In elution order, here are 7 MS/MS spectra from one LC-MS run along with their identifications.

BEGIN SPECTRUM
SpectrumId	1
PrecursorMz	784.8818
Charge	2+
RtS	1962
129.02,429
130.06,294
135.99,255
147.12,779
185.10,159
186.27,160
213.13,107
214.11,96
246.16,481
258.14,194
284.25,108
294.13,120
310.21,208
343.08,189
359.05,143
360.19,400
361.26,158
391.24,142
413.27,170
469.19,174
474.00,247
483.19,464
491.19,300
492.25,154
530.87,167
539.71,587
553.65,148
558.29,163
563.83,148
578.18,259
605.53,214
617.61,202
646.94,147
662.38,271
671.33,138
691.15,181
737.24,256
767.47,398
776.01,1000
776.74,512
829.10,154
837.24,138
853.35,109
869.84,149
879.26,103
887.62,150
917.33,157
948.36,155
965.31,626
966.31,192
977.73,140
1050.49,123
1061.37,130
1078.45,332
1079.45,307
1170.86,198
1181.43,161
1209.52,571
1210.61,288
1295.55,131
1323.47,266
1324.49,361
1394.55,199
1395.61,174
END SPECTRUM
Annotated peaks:
y1 +K	147.12
y2 +V	246.16
y3 +N	360.19
y4 +M	491.19
b7	965.31
b7(2+)	483.19
b8 +L	1078.45
b8(2+)	539.71
b9 +M	1209.52
b10 +N	1323.47
b10(2+)	662.38
y1-H2O	129.02
y3-NH3	343.08
b5-NH3	691.15
b7-NH3	948.36
b8-NH3	1061.37
a8	1050.49
a10	1295.55
prec-H2O(2+)	776.01
prec-NH3(2+)	776.74
immonium Y	135.99
b7 isotope	966.31
b9 isotope	1210.61
Assignment: QMREYQELMNVK (confidence 0.90)
Modifications: none | Formula: C66H109N19O21S2 | Bonds covered: 5 of 11

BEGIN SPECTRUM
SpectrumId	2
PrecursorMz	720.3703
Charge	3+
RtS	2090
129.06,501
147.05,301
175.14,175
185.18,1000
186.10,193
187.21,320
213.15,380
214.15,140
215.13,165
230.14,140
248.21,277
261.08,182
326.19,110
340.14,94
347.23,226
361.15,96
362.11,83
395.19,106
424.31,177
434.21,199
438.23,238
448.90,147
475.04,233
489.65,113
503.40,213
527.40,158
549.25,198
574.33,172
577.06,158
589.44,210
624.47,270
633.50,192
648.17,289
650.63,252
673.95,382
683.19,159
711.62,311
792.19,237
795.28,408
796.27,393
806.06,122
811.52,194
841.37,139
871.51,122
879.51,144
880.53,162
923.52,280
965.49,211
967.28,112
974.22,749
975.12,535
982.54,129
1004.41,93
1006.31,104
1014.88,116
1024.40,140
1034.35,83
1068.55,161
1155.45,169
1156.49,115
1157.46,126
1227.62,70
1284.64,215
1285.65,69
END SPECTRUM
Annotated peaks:
y1 +K	147.05
y2 +T	248.21
y3 +V	347.23
y4 +S	434.21
y5 +D	549.25
y7 +FV	795.28
y10 +SSV	1068.55
y11 +S	1155.45
y12 +E	1284.64
y13(2+) +H	711.62
y15(2+) +SL	811.52
y17(2+) +SH	923.52
y18(2+) +T	974.22
b2 +LV	213.15
b8(2+)	438.23
b9 +E	1004.41
b12(2+) +SSS	633.50
b15(2+) +VFV	806.06
y1-H2O	129.06
y2-H2O	230.14
b12-H2O(2+)	624.47
b13-H2O(2+)	673.95
a2	185.18
y11 isotope	1156.49
y12 isotope	1285.65
Assignment: LVTSHSLHESSSVFVDSVTK (confidence 0.99)
Modifications: none | Formula: C94H151N25O33 | Bonds covered: 14 of 19

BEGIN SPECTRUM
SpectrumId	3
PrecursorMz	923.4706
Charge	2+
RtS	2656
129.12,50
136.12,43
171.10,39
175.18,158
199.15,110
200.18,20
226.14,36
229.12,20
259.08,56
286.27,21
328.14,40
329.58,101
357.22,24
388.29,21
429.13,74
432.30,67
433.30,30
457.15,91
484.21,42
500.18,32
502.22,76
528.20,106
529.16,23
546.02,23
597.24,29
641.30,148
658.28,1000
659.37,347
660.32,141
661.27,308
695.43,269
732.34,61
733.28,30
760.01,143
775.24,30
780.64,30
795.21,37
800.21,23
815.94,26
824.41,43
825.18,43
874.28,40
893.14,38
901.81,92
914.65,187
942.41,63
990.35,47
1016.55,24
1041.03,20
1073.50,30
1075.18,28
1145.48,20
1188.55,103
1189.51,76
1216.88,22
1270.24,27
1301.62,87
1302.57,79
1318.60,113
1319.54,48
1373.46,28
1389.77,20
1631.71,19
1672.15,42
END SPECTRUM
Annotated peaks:
y1 +R	175.18
y3 +TR	432.30
y5 +PE	658.28
y11	1318.60
y12 +A	1389.77
y12(2+)	695.43
y13(2+) +E	760.01
y14(2+) +E	824.41
b2 +VV	199.15
b3 +E	328.14
b4 +E	457.15
b5 +A	528.20
b10	1073.50
b11 +D	1188.55
y5-NH3	641.30
y8-NH3	1016.55
y11-NH3	1301.62
b9-H2O	942.41
a2	171.10
a4	429.13
a5	500.18
a6	597.24
prec-H2O(2+)	914.65
b5 isotope	529.16
y5 isotope	659.37
b11 isotope	1189.51
y11-NH3 isotope	1302.57
y11 isotope	1319.54
Assignment: VVEEAPSTFLDPETRR (confidence 0.99)
Modifications: none | Formula: C80H128N22O28 | Bonds covered: 8 of 15 | Source protein: Propionyl-CoA carboxylase alpha chain, mitochondrial (pcca.L, A0A1L8HH71)

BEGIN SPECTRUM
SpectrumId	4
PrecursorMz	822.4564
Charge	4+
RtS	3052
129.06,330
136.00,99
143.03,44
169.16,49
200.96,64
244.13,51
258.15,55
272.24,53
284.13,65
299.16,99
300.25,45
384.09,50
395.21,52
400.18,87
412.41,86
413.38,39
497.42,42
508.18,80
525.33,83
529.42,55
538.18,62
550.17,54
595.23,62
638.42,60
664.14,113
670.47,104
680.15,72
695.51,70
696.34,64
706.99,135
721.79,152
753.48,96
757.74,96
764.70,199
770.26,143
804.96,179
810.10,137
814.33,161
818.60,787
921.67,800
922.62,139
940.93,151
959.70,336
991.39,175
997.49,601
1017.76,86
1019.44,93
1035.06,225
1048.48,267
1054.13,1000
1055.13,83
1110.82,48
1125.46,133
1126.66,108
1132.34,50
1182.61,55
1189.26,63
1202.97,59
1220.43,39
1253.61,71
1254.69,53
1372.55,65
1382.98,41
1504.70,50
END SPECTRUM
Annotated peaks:
y2 +PK	244.13
y3 +R	400.18
y6 +NQQ	770.26
y9 +EII	1125.46
y10 +Q	1253.61
y12 +NH	1504.70
y23(3+)	921.67
b3 +KGI	299.16
b4 +I	412.41
b5 +I	525.33
b18(2+)	1017.76
b20(3+) +QE	764.70
y1-H2O	129.06
b4-NH3	395.21
b5-NH3	508.18
b9-NH3 or y17(2+)	1019.44
y9 isotope	1126.66
y10 isotope	1254.69
Assignment: KGIIIPERETLFNSLANHQEIINQQRPK (confidence 0.99)
Modifications: none | Formula: C145H240N44O43 | Bonds covered: 10 of 27

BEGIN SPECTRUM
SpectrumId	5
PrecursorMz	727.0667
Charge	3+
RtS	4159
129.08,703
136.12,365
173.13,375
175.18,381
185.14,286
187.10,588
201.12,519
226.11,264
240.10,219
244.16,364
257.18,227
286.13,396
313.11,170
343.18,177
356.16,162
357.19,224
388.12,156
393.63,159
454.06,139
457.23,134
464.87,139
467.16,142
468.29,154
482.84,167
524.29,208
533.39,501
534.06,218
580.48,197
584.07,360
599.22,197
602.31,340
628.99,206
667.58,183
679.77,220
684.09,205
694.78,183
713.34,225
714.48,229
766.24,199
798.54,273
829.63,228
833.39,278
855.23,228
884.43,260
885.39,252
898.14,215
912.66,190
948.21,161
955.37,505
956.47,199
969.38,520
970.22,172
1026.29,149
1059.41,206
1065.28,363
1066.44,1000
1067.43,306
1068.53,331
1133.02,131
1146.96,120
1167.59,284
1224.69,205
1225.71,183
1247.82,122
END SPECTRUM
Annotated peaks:
y1 +R	175.18
y5	599.22
y6 +D	714.48
y8 +AV	884.43
y9 +A	955.37
y10 +L	1068.53
y11 +V	1167.59
y16(2+)	798.54
y19(2+) +TLQ	969.38
y20(3+) +V	679.77
b4	343.18
b15(2+)	684.09
y11(2+) or b6	584.07
b13 or y12	1224.69
y9 isotope	956.47
Assignment: AAVTLQQSGVGVLAAVDSTVHR (confidence 0.99)
Modifications: none | Formula: C93H159N29O31 | Bonds covered: 12 of 21

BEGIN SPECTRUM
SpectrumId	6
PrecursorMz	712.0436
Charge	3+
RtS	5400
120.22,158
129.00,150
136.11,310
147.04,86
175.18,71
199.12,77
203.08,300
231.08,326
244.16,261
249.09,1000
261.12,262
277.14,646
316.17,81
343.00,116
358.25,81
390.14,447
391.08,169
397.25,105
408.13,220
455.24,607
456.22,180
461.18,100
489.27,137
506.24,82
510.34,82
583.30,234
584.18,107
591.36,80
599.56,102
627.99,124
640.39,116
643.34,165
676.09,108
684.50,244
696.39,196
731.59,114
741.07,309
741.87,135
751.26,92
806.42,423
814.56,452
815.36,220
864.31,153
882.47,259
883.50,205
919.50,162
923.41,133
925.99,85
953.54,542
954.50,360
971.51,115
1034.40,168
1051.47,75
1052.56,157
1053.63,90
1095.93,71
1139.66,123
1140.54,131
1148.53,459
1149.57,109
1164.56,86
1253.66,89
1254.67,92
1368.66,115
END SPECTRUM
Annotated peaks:
y1 +K	147.04
y2 +P	244.16
y3 +N	358.25
y4 +P	455.24
y5 +K	583.30
y6 +L	696.39
y7 +W	882.47
y8 +A	953.54
y9 +V	1052.56
y10 +S	1139.66
y11 +N	1253.66
y12(2+) +N	684.50
y13(2+) +L	741.07
y14(2+) +F	814.56
b2 +EF	277.14
b3 +M	408.13
b10(2+)	591.36
y1-H2O	129.00
b3-H2O	390.14
b10-NH3	1164.56
a2	249.09
y15(2+) or b7-NH3	864.31
b3-H2O isotope	391.08
y4 isotope	456.22
y5 isotope	584.18
y8 isotope	954.50
y9 isotope	1053.63
Assignment: EFMVFLNNSVAWLKPNPK (confidence 0.99)
Modifications: none | Formula: C101H152N24O25S | Bonds covered: 16 of 17 | Source protein: TRPM8 channel-associated factor homolog (LOC108711268, A0A1L8GZZ1)

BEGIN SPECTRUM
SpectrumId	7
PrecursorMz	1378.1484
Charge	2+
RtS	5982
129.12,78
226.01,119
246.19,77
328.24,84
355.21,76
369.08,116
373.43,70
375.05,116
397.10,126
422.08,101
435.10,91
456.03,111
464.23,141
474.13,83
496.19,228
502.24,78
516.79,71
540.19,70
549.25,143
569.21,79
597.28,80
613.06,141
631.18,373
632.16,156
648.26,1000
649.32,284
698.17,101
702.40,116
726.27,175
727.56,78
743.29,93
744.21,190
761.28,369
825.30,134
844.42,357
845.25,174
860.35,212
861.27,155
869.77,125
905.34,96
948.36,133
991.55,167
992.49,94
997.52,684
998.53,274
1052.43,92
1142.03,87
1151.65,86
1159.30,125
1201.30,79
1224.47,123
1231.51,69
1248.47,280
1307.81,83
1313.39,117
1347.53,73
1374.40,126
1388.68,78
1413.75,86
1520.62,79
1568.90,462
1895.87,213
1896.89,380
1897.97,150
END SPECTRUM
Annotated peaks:
y3 +QFK	422.08
y7	844.42
y8 +F	991.55
y17	1895.87
y17(2+)	948.36
b4	435.10
b5 +N	549.25
b7 +VL	761.28
b8 +V	860.35
y1-H2O	129.12
b6-NH3	631.18
b7-H2O	743.29
b7-NH3	744.21
a13	1231.51
b6 or y5	648.26
b6-NH3 isotope	632.16
y7 isotope	845.25
y8 isotope	992.49
Assignment: SSEMNVLVPTSGGDFNEFPVPEQFK (confidence 0.90)
Modifications: none | Formula: C123H183N29O41S | Bonds covered: 7 of 24

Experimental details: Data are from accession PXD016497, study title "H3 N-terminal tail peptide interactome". The biological material was derived from Xenopus laevis. Experimental condition: material: egg extract; extract: biotinylated H3.3 N-terminal tail peptide pull-down, streptavidin beads. Cleavage enzyme: trypsin. For these measurements the instrument was Orbitrap Fusion and fragmentation was done by HCD. Expect fragment mass errors of up to 0.5 m/z.